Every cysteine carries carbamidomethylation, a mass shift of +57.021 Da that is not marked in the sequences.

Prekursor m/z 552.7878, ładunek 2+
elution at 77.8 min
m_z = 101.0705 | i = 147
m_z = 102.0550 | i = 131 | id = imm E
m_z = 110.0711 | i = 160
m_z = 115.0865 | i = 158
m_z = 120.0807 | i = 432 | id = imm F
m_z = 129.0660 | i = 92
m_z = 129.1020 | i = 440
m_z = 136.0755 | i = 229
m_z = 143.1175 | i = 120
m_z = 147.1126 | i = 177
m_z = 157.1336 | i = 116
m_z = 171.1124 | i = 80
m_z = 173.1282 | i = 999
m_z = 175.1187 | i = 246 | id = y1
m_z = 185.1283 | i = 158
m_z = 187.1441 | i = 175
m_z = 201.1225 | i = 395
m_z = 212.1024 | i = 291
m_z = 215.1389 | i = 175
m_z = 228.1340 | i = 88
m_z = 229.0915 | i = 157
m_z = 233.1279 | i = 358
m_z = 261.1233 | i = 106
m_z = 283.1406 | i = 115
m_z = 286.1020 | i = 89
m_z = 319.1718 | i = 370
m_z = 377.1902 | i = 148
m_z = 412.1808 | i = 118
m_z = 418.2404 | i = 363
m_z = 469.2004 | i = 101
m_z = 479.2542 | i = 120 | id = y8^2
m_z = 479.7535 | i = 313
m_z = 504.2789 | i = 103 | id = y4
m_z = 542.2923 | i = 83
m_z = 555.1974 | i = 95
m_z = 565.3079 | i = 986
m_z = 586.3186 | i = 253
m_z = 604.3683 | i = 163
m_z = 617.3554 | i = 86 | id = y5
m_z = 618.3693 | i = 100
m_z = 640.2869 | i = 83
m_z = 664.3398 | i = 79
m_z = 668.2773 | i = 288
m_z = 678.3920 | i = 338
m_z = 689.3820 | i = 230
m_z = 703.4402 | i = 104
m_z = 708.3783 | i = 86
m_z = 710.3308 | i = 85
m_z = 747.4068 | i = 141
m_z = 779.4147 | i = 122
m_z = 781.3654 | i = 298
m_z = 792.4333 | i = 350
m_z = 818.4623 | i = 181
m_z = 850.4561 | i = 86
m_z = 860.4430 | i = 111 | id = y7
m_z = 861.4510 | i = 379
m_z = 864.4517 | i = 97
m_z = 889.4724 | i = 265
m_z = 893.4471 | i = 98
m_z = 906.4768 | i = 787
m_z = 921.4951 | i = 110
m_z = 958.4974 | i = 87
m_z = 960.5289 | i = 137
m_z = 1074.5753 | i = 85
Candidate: FPNELESLR (90%)
Mods: none; Precursor error: -0.1 ppm; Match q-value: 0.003; Residues the ladder does not order: N3-E4, E6-L8
Likely interfering peptide: AGECHLIPYPNAADVSELKK (4+, m/z 553.78): 129.0660: b2, 147.1126: y1, 555.1974: b5, 604.3683: y5, 668.2773: b6, 781.3654: b7, 818.4623: y7, 960.5289: y9, 1074.5753: y10

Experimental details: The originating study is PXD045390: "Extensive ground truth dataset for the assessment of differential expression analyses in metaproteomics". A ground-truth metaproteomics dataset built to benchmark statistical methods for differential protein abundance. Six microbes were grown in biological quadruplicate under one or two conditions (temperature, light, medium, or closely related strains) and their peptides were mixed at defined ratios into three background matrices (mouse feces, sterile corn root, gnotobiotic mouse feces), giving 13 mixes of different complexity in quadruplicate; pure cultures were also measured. Digestion: trypsin. Which instrument and fragmentation? Orbitrap Exploris 480 and HCD.